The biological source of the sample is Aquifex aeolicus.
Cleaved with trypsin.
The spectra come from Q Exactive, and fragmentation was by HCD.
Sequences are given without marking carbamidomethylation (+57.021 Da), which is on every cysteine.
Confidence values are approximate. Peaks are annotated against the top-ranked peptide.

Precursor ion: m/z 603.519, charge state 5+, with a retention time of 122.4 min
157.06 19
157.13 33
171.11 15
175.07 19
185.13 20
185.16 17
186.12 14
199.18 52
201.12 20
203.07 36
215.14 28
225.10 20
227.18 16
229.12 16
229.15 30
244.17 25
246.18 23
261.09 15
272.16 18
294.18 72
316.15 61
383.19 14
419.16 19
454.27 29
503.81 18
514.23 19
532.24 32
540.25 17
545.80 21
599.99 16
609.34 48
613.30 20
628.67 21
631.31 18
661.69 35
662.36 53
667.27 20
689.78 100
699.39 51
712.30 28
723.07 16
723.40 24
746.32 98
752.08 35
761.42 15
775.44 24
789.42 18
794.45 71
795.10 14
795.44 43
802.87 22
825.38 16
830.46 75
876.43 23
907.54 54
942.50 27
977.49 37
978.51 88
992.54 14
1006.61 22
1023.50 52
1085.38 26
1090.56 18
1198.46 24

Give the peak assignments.
y2 at 246.18; y5 at 609.34; y7 at 794.45; y8 at 907.54; y8^2 at 454.27; y9 at 1006.61; y9^2 at 503.81; y16^2 at 830.46; y18^2 at 942.50; y18^3 at 628.67; y19^3 at 661.69; y20^3 at 699.39; y21^3 at 723.07; y22^3 at 752.08; y23^3 at 795.10; b2 at 171.11; b3 at 272.16; b5 at 532.24; b6 at 631.31; y2-NH3 at 229.15; b5-H2O at 514.23; b6-H2O at 613.30; a3 at 244.17; internal VES at 316.15; internal PDVA at 383.19; internal GTME at 419.16; y21^3 iso1 at 723.40

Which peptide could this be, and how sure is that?
IGTMEVESALVSHPDVAEAAVIGKPHEVK (confident)

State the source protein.
Acetyl-coenzyme A synthetase c-terminal (acs', O67871), residues 31 to 59.

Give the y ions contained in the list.
y2, y5, y7, y8, y9, y16, y18, y19, y20, y21, y22 and y23.

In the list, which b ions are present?
b2, b3, b5 and b6.